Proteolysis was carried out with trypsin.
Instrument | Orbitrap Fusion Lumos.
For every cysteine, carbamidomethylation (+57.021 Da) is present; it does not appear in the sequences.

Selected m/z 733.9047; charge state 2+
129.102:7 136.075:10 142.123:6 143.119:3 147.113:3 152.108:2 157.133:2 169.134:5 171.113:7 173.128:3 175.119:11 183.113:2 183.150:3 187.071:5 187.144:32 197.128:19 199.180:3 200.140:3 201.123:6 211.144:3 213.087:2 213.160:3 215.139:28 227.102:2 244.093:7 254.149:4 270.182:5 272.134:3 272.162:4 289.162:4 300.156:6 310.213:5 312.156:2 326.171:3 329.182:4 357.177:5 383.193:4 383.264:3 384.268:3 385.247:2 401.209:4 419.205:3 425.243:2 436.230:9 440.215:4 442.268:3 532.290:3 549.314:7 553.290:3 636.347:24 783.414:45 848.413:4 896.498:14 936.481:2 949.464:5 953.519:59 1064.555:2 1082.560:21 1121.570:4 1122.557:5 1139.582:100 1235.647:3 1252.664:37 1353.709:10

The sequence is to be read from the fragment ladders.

The precursor at m/z 733.9047, charge 2+, has a neutral mass of 1465.795 Da.

y series, read from the C-terminus, starting from water plus a proton (19.018):
y1 175.119: +156.101 = R
y2 289.162: +114.043 = N
y3 436.230: +147.068 = F
y4 549.314: +113.084 = L/I
y5 636.347: +87.033 = S
y6 783.414: +147.067 = F
y7 896.498: +113.084 = L/I
y8 953.519: +57.021 = G
y9 1082.560: +129.041 = E
y10 1139.582: +57.022 = G
y11 1252.664: +113.082 = L/I
y12 1353.709: +101.045 = T
From the last y ion up to MH+: 113.09 = L/I

The b-ion series, read from the N-terminus, with a start of 1.007 (one proton):
b2 215.139: +214.132 = a gap (could be L/I + T, in either order)
b4 385.247: +170.108 = a gap (could be A + V, or G + L/I, in either order)

It matches ITIGEGLFSLFNR, which is 1465.793 Da by calculation. The mass differences alone cannot distinguish L from I.

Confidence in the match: firm
Fragment ions:
ion	m/z
int. IG-CO	143.119
int. IG	171.113
int. SL-CO	173.128
y1	175.119
int. SL-H2O	183.113
int. GE	187.071
a2	187.144
b2-H2O	197.128
int. SL	201.123
b2	215.139
int. GEG	244.093
int. TIG-H2O	254.149
y2-NH3	272.134
int. TIG	272.162
y2	289.162
int. IGE	300.156
b3-H2O	310.213
int. IGEG	357.177
b4	385.247
y3-NH3	419.205
y3	436.230
y4-NH3	532.290
y4	549.314
y5	636.347
y6	783.414
y7	896.498
y8	953.519
y9-H2O	1064.555
y9	1082.560
y10-H2O	1121.570
y10-NH3	1122.557
y10	1139.582
y11-NH3	1235.647
y11	1252.664
y12	1353.709